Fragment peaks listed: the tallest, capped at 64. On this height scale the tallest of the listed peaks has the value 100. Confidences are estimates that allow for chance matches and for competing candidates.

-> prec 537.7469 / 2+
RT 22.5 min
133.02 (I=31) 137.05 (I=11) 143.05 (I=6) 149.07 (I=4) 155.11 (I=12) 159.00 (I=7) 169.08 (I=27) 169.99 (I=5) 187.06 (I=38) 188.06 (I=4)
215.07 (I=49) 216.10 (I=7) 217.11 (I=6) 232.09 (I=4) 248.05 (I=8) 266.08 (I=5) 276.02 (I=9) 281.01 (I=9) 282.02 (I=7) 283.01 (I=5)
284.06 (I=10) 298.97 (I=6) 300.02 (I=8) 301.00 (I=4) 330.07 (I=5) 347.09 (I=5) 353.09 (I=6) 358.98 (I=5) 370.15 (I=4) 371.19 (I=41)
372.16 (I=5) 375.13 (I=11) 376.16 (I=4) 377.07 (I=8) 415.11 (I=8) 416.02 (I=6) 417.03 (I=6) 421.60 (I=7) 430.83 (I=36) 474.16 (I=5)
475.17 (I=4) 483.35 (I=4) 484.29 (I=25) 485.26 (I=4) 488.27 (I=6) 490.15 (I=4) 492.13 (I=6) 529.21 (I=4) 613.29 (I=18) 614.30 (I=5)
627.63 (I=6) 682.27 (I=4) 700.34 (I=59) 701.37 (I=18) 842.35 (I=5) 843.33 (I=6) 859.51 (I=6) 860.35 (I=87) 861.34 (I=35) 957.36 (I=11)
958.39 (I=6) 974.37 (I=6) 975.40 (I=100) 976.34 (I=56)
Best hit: VDC(cam)SELSEK(+8) [99%]
PTMs: carbamidomethylation on C3 and a heavy SILAC label on K9
Calculated mass: 1073.4790 Da
Error: +0.2 ppm
Species: Saccharomyces cerevisiae
Matched peaks: 137.05 y1-H2O, 155.11 y1, 187.06 a2, 215.07 b2, 266.08 y2-H2O, 284.06 y2, 347.09 a3, 371.19 y3, 372.16 y3+i, 375.13 b3, 376.16 b3+i, 430.83 y7^2, 484.29 y4, 485.26 y4+i, 488.27 y8^2, 613.29 y5, 614.30 y5+i, 682.27 y6-H2O, 700.34 y6, 701.37 y6+i, 842.35 y7-H2O, 843.33 y7-NH3, 860.35 y7, 861.34 y7+i, 957.36 y8-H2O, 975.40 y8, 976.34 y8+i

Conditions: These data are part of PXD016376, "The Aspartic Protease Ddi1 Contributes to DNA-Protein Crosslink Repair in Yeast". Organism: Saccharomyces cerevisiae. The study asks whether the conserved aspartic protease Ddi1 helps repair DNA-protein crosslinks in budding yeast. Chromatin from yeast lacking WSS1 and DDI1, complemented with either wild-type DDI1 or the protease-dead ddi1-D220A and treated with hydroxyurea, was compared by SILAC proteomics. The sample: material: chromatin fraction. The peptides result from digestion with trypsin. Instrument used: Orbitrap Fusion. Fragmentation used: HCD. MS2 resolution: low (0.5 m/z tolerance).